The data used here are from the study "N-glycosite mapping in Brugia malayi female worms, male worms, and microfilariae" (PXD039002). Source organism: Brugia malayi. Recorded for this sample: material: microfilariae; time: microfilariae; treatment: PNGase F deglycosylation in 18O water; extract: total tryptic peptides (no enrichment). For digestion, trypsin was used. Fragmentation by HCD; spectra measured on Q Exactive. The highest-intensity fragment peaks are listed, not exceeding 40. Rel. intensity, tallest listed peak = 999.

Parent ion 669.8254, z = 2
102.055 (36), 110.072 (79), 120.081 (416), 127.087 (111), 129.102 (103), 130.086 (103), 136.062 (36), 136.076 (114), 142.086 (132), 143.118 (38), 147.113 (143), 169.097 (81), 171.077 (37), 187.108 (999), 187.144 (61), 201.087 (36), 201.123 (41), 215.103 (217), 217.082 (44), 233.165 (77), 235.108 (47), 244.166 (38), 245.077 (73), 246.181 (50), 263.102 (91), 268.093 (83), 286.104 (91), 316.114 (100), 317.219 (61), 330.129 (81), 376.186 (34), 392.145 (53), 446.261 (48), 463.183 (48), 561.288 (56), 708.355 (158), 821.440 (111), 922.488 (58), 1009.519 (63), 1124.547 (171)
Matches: {"DVDSTLFDEAVK": "99%"}
Theoretical neutral mass: 1337.6351 Da; Bonds covered: 10 of 11; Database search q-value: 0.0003; Species: Brugia malayi
Annotation: 102.055 = imm E; 120.081 = imm F; 129.102 = y1-H2O; 130.086 = y1-NH3; 147.113 = y1; 187.108 = a2; 201.087 = EA internal; 215.103 = b2; 217.082 = DE-CO internal; 235.108 = FD-CO internal; 245.077 = DE internal; 246.181 = y2; 263.102 = FD internal; 316.114 = DEA internal; 317.219 = y3; 330.129 = b3; 376.186 = LFD internal; 392.145 = FDE internal; 446.261 = y4; 463.183 = FDEA internal; 561.288 = y5; 708.355 = y6; 821.440 = y7; 922.488 = y8; 1009.519 = y9; 1124.547 = y10